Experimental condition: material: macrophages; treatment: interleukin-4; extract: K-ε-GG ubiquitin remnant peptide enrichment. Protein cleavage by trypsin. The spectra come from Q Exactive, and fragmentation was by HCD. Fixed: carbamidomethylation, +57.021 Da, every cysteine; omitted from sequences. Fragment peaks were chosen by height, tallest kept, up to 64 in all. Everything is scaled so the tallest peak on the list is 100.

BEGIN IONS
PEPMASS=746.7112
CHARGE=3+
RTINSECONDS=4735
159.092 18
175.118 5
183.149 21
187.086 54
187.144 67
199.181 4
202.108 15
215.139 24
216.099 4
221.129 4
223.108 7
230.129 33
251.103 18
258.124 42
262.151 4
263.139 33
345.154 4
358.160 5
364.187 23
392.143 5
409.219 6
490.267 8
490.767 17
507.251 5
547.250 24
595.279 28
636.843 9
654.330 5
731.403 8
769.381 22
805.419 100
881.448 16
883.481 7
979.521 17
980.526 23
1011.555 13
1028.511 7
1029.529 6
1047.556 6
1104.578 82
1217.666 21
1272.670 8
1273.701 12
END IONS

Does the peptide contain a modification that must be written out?
Yes, list a diglycine remnant of ubiquitin on K12.

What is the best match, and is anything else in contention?
AWSATFDELIGK(gg)PIGEFSR 0.99

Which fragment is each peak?
immonium W	159.092
y1	175.118
a2	230.129
b2	258.124
y2	262.151
b3	345.154
int(DEL)	358.160
int(FDE)	392.143
y3	409.219
y5	595.279
y7	805.419
y8	1047.556
y9	1104.578
y10	1217.666

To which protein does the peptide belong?
High affinity cationic amino acid transporter 1 (Slc7a1, Q09143), residues 131 to 149.